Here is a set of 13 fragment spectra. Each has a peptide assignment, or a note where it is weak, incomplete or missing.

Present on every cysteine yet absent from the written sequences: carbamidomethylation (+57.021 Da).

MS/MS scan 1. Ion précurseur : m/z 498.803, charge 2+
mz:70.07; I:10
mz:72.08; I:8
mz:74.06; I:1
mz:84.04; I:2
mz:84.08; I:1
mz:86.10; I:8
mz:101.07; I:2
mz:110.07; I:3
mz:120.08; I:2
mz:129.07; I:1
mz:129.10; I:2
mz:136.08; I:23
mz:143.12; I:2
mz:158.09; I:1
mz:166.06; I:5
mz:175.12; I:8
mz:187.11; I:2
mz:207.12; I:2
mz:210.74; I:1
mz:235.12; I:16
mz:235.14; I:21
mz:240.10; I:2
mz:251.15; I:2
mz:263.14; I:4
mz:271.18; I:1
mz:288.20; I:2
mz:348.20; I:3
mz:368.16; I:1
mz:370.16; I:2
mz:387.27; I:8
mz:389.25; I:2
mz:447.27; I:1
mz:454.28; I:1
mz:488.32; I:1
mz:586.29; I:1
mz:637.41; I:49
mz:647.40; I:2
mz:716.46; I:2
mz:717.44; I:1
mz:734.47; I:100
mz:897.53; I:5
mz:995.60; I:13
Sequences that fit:
* VYPHIVLR - confident
Ions assigned: 175.12: y1 | 288.20: y2 | 387.27: y3 | 637.41: y5 | 734.47: y6 | 897.53: y7 | 263.14: b2 | 158.09: y1-NH3 | 271.18: y2-NH3 | 717.44: y6-NH3 | 235.14: a2 | 207.12: internal-PH-CO | 235.12: internal-PH | 251.15: internal-HI | 348.20: internal-PHI | 447.27: internal-PHIV | 70.07: immonium P | 72.08: immonium V | 86.10: immonium L/I | 110.07: immonium H | 136.08: immonium Y

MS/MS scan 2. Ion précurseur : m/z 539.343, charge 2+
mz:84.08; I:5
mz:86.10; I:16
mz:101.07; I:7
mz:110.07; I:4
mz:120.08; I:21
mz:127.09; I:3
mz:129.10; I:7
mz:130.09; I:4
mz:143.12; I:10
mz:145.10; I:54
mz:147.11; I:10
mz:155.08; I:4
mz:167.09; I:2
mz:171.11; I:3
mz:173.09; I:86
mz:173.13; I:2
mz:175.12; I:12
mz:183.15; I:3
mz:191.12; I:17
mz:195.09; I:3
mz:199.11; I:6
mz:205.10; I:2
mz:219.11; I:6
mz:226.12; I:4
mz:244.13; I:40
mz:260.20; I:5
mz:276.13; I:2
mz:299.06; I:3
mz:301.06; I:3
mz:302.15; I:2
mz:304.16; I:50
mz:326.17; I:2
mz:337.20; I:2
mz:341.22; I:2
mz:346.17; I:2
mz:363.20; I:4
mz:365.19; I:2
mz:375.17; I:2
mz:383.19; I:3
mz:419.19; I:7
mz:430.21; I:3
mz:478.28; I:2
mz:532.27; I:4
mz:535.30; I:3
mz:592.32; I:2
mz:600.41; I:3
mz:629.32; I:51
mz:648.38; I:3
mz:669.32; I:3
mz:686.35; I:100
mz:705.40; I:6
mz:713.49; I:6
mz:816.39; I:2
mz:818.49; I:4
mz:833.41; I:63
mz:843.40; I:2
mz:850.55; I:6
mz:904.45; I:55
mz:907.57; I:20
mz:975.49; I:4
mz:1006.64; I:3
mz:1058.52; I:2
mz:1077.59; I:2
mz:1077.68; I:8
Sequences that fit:
* AVGHINLLLK - probable
Ions assigned: 147.11: y1 | 260.20: y2 | 600.41: y5 | 713.49: y6 | 850.55: y7 | 907.57: y8 | 1006.64: y9 | 171.11: b2 | 365.19: b4 | 478.28: b5 | 592.32: b6 | 705.40: b7 | 818.49: b8 | 129.10: y1-H2O | 130.09: y1-NH3 | 143.12: a2 | 337.20: a4 | 1077.68: precursor | 84.08: immonium K-NH3 | 86.10: immonium L/I | 110.07: immonium H

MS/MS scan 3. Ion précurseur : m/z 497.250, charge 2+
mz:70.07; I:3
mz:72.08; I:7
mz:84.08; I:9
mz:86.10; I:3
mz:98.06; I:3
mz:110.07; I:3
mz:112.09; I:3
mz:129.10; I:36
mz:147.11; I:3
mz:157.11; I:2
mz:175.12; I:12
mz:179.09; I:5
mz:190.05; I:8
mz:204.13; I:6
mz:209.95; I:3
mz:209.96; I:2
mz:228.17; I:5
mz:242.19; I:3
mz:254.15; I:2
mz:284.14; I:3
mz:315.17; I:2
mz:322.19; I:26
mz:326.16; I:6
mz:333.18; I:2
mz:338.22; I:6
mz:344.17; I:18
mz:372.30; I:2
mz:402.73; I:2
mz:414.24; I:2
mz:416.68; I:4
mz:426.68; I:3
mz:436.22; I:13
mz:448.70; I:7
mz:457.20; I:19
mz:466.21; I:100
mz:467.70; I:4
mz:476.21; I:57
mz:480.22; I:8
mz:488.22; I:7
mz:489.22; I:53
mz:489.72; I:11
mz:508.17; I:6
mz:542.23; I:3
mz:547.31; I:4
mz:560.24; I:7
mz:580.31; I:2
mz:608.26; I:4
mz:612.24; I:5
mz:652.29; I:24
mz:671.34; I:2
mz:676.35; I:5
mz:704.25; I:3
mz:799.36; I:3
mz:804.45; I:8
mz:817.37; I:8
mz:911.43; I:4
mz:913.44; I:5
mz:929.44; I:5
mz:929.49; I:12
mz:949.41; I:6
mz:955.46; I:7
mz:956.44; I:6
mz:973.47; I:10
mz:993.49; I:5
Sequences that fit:
* (ac)-M(ox)KETLEGK - probable
Ions assigned: 147.11: y1 | 204.13: y2 | 333.18: y3 | 547.31: y5 | 676.35: y6 | 804.45: y7 | 402.73: y7(2+) | 190.05: b1 | 129.10: y1-H2O | 315.17: y3-H2O | 254.15: b2-CH4SO | 993.49: precursor | 84.08: immonium K-NH3 | 86.10: immonium L/I

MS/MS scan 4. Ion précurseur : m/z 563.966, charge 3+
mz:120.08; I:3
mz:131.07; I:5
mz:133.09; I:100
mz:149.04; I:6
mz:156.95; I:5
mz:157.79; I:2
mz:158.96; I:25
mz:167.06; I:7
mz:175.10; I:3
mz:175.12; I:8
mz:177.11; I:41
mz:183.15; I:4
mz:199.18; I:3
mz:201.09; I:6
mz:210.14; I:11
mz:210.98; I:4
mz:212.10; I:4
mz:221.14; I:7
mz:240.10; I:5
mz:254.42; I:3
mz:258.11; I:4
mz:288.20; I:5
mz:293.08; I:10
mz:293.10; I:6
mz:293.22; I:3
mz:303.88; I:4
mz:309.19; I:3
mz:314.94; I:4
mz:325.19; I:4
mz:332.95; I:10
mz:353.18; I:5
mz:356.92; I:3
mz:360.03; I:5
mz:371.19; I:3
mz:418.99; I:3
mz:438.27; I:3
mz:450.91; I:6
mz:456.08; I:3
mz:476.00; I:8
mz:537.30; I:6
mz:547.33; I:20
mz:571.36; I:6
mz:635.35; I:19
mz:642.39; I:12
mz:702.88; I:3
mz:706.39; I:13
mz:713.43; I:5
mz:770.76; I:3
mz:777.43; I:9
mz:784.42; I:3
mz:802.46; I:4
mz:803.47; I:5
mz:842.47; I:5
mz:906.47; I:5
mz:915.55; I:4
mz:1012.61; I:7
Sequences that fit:
* EQIIASAAEAASM(ox)ILR - confident
Ions assigned: 175.12: y1 | 288.20: y2 | 635.35: y5 | 706.39: y6 | 777.43: y7 | 906.47: y8 | 258.11: b2 | 371.19: b3 | 784.42: b8 | 571.36: y5-CH4SO | 642.39: y6-CH4SO | 713.43: y7-CH4SO | 842.47: y8-CH4SO | 240.10: b2-H2O | 353.18: b3-H2O | 537.30: b5-H2O

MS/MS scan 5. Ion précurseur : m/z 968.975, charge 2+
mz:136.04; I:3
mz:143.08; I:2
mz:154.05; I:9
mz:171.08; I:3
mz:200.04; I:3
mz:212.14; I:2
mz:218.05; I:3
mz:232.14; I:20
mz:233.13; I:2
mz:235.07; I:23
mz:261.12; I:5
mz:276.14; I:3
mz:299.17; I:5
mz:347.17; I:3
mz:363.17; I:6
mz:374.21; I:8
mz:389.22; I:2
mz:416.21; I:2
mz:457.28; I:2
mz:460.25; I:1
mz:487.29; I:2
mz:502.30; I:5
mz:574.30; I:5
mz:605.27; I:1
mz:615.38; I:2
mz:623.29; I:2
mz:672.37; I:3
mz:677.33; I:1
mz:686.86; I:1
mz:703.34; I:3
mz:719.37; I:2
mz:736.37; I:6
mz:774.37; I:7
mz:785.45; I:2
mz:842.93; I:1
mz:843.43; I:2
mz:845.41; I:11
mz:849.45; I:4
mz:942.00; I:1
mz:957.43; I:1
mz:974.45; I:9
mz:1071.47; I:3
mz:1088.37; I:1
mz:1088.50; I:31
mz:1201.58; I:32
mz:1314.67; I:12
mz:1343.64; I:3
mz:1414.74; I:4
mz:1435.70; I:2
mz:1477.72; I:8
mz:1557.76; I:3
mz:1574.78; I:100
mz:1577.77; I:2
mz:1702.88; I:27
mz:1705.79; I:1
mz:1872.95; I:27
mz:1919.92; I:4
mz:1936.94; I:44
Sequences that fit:
* SM(ox)KPYIINEAAENIDGR - confident
Ions assigned: 232.14: y2 | 347.17: y3 | 460.25: y4 | 574.30: y5 | 703.34: y6 | 774.37: y7 | 845.41: y8 | 974.45: y9 | 1088.50: y10 | 1201.58: y11 | 1314.67: y12 | 1574.78: y14 | 1702.88: y15 | 235.07: b2 | 363.17: b3 | 623.29: b5 | 736.37: b6 | 849.45: b7 | 957.43: y9-NH3 | 1071.47: y10-NH3 | 1557.76: y14-NH3 | 842.93: y15-H2O(2+) | 843.43: y15-NH3(2+) | 171.08: b2-CH4SO | 299.17: b3-CH4SO | 605.27: b5-H2O | 672.37: b6-CH4SO | 785.45: b7-CH4SO | 1936.94: precursor | 143.08: internal-AA | 233.13: internal-PY-CO | 261.12: internal-PY | 276.14: internal-M(ox)K | 374.21: internal-PYI | 389.22: internal-KPY | 487.29: internal-PYII | 502.30: internal-KPYI

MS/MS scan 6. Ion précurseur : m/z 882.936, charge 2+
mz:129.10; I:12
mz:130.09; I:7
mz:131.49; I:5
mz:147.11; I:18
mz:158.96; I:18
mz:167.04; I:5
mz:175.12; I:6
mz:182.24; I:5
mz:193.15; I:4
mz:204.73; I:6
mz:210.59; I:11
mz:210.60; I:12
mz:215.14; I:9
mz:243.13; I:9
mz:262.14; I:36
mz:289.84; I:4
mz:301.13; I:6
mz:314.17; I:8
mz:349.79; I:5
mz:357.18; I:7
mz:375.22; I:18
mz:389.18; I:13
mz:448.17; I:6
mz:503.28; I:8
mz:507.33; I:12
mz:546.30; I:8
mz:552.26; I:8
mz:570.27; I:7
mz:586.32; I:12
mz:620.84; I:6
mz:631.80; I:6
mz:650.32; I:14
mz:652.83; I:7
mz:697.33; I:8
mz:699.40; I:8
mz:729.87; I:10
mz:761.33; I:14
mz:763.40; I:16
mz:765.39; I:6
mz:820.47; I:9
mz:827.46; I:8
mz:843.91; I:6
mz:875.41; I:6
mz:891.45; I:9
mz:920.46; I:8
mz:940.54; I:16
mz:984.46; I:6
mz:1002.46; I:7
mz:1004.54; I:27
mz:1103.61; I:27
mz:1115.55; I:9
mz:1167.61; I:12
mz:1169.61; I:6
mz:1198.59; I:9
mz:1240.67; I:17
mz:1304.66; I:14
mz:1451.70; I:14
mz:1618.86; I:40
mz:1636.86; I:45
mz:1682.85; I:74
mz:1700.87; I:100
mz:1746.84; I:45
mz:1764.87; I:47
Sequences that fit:
* ELAM(ox)HYLQLM(ox)QLDK - confident
Ions assigned: 147.11: y1 | 262.14: y2 | 375.22: y3 | 503.28: y4 | 650.32: y5 | 763.40: y6 | 891.45: y7 | 1004.54: y8 | 1167.61: y9 | 1304.66: y10 | 652.83: y10(2+) | 1451.70: y11 | 243.13: b2 | 314.17: b3 | 761.33: b6 | 1002.46: b8 | 1115.55: b9 | 631.80: b10(2+) | 129.10: y1-H2O | 130.09: y1-NH3 | 586.32: y5-CH4SO | 699.40: y6-CH4SO | 827.46: y7-CH4SO | 940.54: y8-CH4SO | 1103.61: y9-CH4SO | 1240.67: y10-CH4SO | 620.84: y10-CH4SO(2+) | 697.33: b6-CH4SO | 984.46: b8-H2O | 1198.59: b10-CH4SO | 215.14: a2 | 1764.87: precursor | 357.18: internal-QLD | 389.18: internal-QLM(ox) | 448.17: internal-M(ox)HY

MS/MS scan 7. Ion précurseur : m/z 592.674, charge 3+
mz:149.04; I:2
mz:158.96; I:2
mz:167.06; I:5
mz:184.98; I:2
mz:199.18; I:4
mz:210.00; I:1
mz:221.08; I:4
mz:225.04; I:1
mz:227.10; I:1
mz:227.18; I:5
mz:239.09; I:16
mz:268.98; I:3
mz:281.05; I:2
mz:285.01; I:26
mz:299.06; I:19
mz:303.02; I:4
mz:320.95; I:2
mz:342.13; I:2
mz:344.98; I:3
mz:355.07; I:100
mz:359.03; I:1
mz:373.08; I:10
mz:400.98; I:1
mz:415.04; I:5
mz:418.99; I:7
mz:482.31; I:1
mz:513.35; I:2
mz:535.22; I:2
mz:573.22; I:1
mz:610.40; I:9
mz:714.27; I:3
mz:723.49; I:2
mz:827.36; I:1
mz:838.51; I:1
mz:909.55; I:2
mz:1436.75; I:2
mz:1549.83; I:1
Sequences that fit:
* LLLPEDWADIPPLRK - probable
Ions assigned: 513.35: y4 | 610.40: y5 | 723.49: y6 | 838.51: y7 | 909.55: y8 | 1436.75: y12 | 1549.83: y13 | 227.18: b2 | 199.18: a2

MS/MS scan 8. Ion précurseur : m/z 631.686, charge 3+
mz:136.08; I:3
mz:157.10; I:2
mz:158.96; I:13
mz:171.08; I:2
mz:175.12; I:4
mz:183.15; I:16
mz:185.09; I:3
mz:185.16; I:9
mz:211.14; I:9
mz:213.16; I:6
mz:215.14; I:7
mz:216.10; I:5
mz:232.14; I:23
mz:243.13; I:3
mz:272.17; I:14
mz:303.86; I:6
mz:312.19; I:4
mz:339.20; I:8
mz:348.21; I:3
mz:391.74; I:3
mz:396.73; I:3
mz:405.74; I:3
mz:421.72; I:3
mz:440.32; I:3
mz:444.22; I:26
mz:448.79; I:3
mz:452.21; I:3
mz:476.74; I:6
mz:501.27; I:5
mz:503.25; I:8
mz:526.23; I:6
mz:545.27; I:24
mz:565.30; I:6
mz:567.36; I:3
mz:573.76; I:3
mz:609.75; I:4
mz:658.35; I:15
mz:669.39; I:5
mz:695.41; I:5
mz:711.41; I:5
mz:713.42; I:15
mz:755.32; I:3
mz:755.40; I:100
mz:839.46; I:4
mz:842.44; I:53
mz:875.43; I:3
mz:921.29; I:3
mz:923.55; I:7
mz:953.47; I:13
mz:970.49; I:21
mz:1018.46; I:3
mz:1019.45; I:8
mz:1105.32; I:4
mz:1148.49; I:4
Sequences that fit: no peptide assigned

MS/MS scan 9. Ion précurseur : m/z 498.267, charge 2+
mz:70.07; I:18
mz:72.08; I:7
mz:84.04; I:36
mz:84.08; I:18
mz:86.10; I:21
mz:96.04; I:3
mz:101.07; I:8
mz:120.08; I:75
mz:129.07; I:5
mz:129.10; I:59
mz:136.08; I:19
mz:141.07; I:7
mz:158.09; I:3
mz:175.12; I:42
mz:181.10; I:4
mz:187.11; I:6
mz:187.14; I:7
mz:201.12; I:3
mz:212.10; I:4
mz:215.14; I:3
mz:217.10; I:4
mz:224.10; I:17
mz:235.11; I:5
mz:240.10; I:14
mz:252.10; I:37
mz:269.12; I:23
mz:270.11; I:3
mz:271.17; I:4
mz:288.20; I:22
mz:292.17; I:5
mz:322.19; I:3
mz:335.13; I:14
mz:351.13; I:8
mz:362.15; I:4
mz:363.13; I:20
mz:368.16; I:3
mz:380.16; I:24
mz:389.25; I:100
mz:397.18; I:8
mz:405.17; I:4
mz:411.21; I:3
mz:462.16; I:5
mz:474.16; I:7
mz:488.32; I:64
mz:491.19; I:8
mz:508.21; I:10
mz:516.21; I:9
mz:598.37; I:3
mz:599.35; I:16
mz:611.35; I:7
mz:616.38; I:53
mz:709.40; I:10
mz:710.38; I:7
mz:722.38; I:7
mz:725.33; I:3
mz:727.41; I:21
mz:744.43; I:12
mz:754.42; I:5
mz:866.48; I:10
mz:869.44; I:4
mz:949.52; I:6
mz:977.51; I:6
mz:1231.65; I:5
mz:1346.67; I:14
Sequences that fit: none found

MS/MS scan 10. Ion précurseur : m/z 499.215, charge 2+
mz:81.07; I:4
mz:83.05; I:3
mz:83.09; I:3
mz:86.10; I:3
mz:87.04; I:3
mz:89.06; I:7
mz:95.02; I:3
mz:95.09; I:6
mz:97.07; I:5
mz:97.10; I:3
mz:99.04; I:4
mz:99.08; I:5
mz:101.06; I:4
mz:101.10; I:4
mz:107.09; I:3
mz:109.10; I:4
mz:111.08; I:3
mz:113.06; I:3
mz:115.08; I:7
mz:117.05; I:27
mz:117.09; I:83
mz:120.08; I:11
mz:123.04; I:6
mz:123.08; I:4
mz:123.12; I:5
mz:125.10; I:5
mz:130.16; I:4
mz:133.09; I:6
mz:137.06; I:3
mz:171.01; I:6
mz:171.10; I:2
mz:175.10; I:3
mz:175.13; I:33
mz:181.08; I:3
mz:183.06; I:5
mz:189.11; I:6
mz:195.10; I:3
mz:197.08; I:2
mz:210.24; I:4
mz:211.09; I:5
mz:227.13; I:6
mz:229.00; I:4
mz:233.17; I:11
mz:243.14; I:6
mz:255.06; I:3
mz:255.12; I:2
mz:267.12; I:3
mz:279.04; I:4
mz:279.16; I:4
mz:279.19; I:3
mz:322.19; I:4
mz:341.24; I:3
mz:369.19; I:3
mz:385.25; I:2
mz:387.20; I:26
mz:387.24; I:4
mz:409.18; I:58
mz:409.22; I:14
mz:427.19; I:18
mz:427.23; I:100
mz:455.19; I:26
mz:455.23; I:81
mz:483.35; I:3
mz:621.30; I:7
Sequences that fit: no confident match

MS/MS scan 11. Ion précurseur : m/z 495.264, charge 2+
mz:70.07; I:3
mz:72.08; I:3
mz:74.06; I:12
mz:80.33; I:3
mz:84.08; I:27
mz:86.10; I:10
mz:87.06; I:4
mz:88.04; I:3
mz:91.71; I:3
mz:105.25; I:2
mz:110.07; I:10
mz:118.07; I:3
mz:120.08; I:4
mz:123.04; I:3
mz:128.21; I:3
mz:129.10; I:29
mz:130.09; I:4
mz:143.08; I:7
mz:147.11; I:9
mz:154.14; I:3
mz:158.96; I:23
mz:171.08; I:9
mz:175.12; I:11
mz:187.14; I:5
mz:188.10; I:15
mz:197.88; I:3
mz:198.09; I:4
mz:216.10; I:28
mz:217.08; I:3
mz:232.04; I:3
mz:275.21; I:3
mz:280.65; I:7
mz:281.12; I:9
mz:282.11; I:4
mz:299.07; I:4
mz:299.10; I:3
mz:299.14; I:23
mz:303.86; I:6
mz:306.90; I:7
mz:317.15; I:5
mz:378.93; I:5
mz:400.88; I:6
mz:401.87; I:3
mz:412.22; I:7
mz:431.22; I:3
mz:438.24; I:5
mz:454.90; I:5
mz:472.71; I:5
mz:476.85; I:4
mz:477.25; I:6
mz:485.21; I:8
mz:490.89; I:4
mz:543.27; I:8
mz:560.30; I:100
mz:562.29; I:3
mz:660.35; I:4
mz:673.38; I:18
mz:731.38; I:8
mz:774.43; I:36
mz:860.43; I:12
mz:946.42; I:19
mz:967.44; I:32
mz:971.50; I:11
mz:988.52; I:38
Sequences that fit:
* NTTIPCKR - probable
Ions assigned: 175.12: y1 | 560.30: y4 | 280.65: y4(2+) | 673.38: y5 | 774.43: y6 | 438.24: y7(2+) | 216.10: b2 | 317.15: b3 | 543.27: y4-NH3 | 198.09: b2-H2O | 299.14: b3-H2O | 412.22: b4-H2O | 87.06: a1 | 188.10: a2 | 70.07: immonium P | 74.06: immonium T | 84.08: immonium K-NH3 | 86.10: immonium L/I

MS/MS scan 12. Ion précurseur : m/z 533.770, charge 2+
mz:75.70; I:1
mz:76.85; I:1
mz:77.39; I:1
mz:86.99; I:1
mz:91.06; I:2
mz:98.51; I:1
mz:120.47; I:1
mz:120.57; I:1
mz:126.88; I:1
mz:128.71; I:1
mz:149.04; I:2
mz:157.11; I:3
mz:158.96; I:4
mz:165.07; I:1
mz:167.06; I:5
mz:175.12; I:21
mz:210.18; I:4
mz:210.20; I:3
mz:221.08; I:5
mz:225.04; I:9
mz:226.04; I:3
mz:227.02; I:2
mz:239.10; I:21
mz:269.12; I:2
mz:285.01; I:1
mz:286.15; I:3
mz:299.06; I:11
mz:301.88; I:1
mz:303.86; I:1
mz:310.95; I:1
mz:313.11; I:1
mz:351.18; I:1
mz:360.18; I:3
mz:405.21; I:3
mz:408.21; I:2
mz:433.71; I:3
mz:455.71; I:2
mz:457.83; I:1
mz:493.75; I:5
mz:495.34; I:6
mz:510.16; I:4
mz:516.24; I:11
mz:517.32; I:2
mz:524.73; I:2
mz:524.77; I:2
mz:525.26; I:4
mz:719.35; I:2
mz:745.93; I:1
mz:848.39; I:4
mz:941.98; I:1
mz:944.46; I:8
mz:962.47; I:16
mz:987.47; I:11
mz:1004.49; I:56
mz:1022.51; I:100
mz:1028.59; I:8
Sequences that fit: unidentified

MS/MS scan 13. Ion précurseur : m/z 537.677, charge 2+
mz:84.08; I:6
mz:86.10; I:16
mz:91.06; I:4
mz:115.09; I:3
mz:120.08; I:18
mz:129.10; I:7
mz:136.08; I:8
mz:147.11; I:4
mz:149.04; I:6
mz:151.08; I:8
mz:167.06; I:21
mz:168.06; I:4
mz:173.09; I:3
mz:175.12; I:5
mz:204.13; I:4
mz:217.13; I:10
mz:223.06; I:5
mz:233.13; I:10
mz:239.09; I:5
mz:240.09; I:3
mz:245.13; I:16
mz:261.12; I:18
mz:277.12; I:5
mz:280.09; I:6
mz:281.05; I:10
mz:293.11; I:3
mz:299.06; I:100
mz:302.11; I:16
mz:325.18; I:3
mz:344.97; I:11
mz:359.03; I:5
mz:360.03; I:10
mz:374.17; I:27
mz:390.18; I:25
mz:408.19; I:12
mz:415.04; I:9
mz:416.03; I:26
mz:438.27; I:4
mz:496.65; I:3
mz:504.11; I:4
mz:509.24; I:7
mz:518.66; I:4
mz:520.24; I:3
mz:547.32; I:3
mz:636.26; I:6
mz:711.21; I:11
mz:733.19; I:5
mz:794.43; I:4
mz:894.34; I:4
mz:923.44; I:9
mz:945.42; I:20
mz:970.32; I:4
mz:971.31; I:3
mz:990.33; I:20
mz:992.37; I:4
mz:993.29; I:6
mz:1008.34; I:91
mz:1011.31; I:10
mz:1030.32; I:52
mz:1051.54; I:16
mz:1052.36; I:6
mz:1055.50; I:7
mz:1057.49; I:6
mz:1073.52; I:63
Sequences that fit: no peptide assigned

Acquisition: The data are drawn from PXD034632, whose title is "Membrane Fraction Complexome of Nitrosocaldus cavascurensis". The sample originates from Candidatus Nitrosocaldus cavascurensis. The peptides come from proteins digested with trypsin. Note that the instrument was Q Exactive HF. Charge deconvolution was applied to those fragments whose charge was readable.